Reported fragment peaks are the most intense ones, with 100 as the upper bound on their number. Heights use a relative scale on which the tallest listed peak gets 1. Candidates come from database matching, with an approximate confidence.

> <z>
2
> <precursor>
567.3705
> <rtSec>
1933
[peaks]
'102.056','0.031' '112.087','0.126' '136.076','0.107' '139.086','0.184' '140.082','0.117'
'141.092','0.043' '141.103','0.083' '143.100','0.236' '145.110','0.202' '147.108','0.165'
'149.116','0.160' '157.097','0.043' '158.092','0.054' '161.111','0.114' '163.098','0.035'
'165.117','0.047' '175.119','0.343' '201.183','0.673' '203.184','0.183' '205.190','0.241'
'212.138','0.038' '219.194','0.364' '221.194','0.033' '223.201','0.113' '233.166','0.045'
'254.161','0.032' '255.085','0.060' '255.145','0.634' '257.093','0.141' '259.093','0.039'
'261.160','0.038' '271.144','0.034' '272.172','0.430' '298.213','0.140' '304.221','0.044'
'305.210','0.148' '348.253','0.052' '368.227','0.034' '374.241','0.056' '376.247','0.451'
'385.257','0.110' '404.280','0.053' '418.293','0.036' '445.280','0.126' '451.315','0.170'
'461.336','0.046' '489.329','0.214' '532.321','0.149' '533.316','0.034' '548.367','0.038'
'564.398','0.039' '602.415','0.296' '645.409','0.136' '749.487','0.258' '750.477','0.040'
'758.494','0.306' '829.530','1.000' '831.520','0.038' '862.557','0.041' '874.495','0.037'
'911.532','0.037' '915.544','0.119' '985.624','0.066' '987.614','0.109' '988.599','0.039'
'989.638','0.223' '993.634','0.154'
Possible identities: {"(itraq8)-ALLFIPR": "high"}
Mass error: -0.9 ppm; Bond coverage: 6 of 6; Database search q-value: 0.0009; Protein's organism: Acanthochromis polyacanthus
Labelled peaks: 255.145: y2-NH3+, 376.247: b1+, 272.172: y2+, 175.119: y1+, 758.494: y6+, 602.415: b3+, 749.487: b4+, 489.329: b2+, 532.321: y4+, 305.210: cleaved tag, 645.409: y5+, 112.087: imm. R-NH3, 385.257: y3+, 374.241: internal LLF, 158.092: y1-NH3+, 348.253: a1+, 461.336: a2+, 862.557: b5+, 368.227: y3-NH3+, 254.161: y2-H2O+

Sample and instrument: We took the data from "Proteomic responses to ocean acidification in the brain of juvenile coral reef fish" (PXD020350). organism=Acanthochromis polyacanthus. The sample: material: whole brain; time: juvenile, 5 weeks old; extract: protein, tryptic peptides, SCX fractionated; mixed channels: control and elevated CO2 (short-term, long-term, inter-generational) for sensitive and tolerant parental phenotypes. The digesting enzyme was trypsin. Instrument = Q Exactive HF.